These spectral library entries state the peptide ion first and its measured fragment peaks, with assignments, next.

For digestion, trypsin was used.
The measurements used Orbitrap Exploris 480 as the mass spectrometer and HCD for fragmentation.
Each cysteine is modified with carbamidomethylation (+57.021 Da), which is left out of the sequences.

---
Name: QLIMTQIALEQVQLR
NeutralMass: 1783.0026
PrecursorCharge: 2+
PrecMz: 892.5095
MZ: [120.08,129.10,136.08,143.12,147.11,157.13,159.09,171.11,175.12,181.10,185.13,185.16,197.13,199.11,201.13,213.16,214.15,224.14,227.10,227.17,228.98,242.15,244.13,310.14,315.17,337.23,338.21,355.23,357.22,428.24,600.35,643.39,701.40,715.45,772.44,859.47,883.51,885.52,954.53,955.54,956.55,1037.56,1045.50,1056.57,1069.64,1072.61,1116.55,1117.55,1136.62,1142.61,1143.62,1158.58,1197.70,1207.63,1208.62,1256.70,1257.72,1271.66,1298.75,1326.73,1327.73,1429.79,1542.87,1570.86]
abundance: [329,312,587,126,202,196,125,189,578,200,166,413,203,211,173,287,453,239,179,139,233,595,306,126,195,128,163,381,221,145,190,198,175,153,356,247,154,378,226,394,999,126,224,172,484,125,168,170,134,222,460,311,470,121,136,262,118,224,621,133,370,700,301,149]
assignment: [null,null,null,null,null,"internal IA-CO",null,null,"y1",null,"internal IA",null,null,null,null,null,"a2","b2-H2O",null,"internal LI",null,"b2",null,null,null,"b3-H2O","b3-NH3","b3",null,null,null,"y5",null,null,"y6",null,"precursor-H2O 2+","y7",null,null,"y8",null,null,null,"y9",null,null,null,null,null,null,null,"y10",null,null,null,null,null,"y11",null,null,"y12","y13",null]
Probability correct: 99%

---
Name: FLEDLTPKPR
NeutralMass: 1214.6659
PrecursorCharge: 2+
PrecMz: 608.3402
MZ: [120.08,129.10,130.09,136.08,143.12,147.11,171.11,173.13,175.12,201.12,215.14,221.09,226.16,227.10,228.98,233.16,243.13,244.17,245.08,255.14,261.16,272.17,275.17,299.69,301.19,340.19,348.16,358.16,390.20,408.23,413.74,449.25,469.26,477.24,478.26,491.77,497.32,505.23,506.24,530.36,534.81,548.31,554.34,588.30,590.33,597.31,597.81,598.37,612.84,661.36,711.45,717.90,746.41,763.89,810.44,826.48,827.94,828.45,845.47,937.51,955.52,982.53,1068.61,1095.62]
abundance: [952,97,48,357,476,81,141,25,45,38,61,67,79,72,70,999,47,82,45,46,413,128,30,31,28,52,27,106,41,30,28,29,51,35,84,80,603,109,34,26,85,48,46,33,42,54,26,332,37,516,260,37,74,26,27,391,90,105,181,101,772,135,99,48]
assignment: ["immonium F",null,null,null,null,null,null,null,"y1",null,"internal LT",null,"internal PK",null,null,"a2","internal LE",null,"internal ED","y2-NH3","b2","y2",null,"y5 2+",null,null,null,"internal LED","b3",null,"y7 2+",null,"y8-H2O 2+",null,"y8 2+",null,"y4","b4",null,null,"y9 2+",null,null,null,null,null,null,"y5",null,null,"y6",null,null,null,null,"y7",null,null,null,"y8-H2O","y8",null,"y9",null]
Probability correct: 99%

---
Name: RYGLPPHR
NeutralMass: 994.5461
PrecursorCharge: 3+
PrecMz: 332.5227
MZ: [120.08,127.09,129.10,130.10,132.58,140.94,155.08,158.09,158.95,160.94,160.96,167.09,168.95,175.12,177.97,178.97,182.96,190.97,195.09,205.12,206.11,206.94,208.96,216.94,217.13,218.96,218.98,228.99,235.12,237.97,238.97,246.64,246.95,252.15,253.64,253.93,254.93,270.94,271.94,272.94,274.13,292.14,295.15,302.15,310.83,312.18,320.17,349.20,364.69,368.70,377.19,391.22,392.21,397.21,409.23,411.21,439.21,462.28,490.28,492.27,506.28,556.27,639.34,703.35]
abundance: [153,38,23,16,20,63,27,25,999,99,14,20,60,204,21,236,31,19,101,70,32,13,41,27,19,407,13,24,39,35,443,16,14,20,30,77,173,12,162,278,11,15,19,20,128,72,13,16,18,17,72,15,35,45,374,76,207,109,112,33,42,13,29,11]
assignment: [null,null,null,null,null,null,null,"y1-NH3",null,null,null,null,null,"y1",null,null,null,null,null,"y3 2+",null,null,null,null,null,null,null,null,null,null,null,null,null,null,"y4 2+",null,null,null,null,null,null,null,"y2-NH3",null,null,"y2","b2","a3",null,null,"b3",null,"y3-NH3",null,"y3",null,null,"a4","b4",null,"y4",null,null,null]
Probability correct: 99%

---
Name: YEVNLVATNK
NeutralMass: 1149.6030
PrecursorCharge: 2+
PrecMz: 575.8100
MZ: [120.08,129.10,130.09,136.08,143.12,147.11,157.13,159.09,165.07,175.12,183.15,185.13,185.16,199.18,200.14,201.12,202.09,207.11,211.14,214.12,216.10,226.12,227.18,228.14,228.98,229.12,244.09,260.20,261.16,265.12,274.19,293.11,316.11,327.20,342.13,362.20,421.22,433.24,532.31,533.31,601.31,645.39,648.35,660.34,688.35,702.39,731.38,759.43,775.43,795.39,796.43,848.46,849.47,858.50,860.43,874.43,878.43,904.47,924.43,939.49,948.48,965.47,987.55,1037.51]
abundance: [137,334,203,999,71,294,122,58,111,207,56,88,51,248,59,100,80,80,57,98,60,66,77,68,63,62,55,114,107,558,75,459,89,130,63,146,90,224,148,123,84,100,82,60,63,53,200,196,65,89,121,49,118,251,165,51,58,54,91,52,93,124,66,55]
assignment: [null,"y1-H2O","y1-NH3","immonium Y",null,"y1",null,null,null,null,null,null,null,null,"internal NL-CO","internal EV-CO",null,null,null,"internal VN","internal TN",null,null,"internal NL",null,"internal EV",null,null,"y2","a2",null,"b2",null,"internal VNL",null,"y3",null,"y4","y5",null,null,"y6",null,null,null,null,null,"y7",null,null,null,null,null,"y8",null,null,null,null,null,null,null,null,"y9",null]
Probability correct: 99%